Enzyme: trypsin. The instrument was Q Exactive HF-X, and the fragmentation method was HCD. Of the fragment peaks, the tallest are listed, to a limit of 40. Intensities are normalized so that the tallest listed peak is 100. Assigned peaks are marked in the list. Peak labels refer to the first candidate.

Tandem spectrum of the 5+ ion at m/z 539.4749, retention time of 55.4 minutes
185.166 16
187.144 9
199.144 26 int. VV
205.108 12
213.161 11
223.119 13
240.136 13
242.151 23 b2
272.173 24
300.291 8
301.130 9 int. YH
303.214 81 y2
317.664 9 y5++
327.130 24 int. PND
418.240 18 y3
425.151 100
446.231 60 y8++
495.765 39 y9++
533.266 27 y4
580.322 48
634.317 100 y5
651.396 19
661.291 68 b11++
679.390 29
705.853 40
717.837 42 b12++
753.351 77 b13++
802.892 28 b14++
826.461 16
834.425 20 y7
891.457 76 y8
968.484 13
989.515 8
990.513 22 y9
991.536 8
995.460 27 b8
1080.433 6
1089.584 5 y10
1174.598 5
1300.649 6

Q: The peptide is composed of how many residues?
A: Length: 24 residues.

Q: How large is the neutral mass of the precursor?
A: The calculation (m/z − 1.00728) × 5 returns 2692.338 Da.

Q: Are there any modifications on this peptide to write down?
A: No reportable modification.

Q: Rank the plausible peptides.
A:
1. LQYHMANHPNDIAVVVGSITDDKR 0.99